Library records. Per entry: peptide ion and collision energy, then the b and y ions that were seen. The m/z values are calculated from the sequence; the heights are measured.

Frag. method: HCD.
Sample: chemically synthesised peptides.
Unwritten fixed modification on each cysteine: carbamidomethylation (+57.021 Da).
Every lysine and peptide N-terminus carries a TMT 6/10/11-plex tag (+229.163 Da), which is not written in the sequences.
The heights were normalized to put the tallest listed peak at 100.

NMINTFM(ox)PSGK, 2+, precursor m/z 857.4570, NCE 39
344.213	77	b1
376.276	20	y1
433.297	30	y2
475.254	83	b2
520.329	6	y3
588.338	40	b3
617.382	100	y4
702.381	35	b4
764.417	2	y5
803.428	28	b5
911.486	2	y6
950.497	19	b6
1097.532	2	b7

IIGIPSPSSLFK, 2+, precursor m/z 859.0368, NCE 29
343.254	25	b1
376.276	9	y1
454.276	1	y6++
456.338	19	b2
513.360	24	b3
523.344	6	y2
546.319	6	y8++
626.444	89	b4
636.428	2	y3
687.913	4	y11++
723.460	2	y4
810.529	8	b6
907.545	18	y6
994.577	2	y7
1091.630	100	y8
1194.729	1	b10
1204.714	5	y9
1261.735	18	y10
1341.798	4	b11
1374.819	13	y11

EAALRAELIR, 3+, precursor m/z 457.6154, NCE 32
175.119	78	y1
288.203	7	y2
301.187	1	y5++
359.213	12	b1
379.238	2	y6++
385.740	24	b5++
401.287	30	y3
421.258	5	b6++
430.250	22	b2
435.780	1	y7++
471.298	3	y8++
485.780	86	b7++
501.287	69	b3
506.817	39	y9++
530.330	21	y4
542.322	100	b8++
598.864	65	b9++
601.367	56	y5
614.371	20	b4
1083.636	6	b8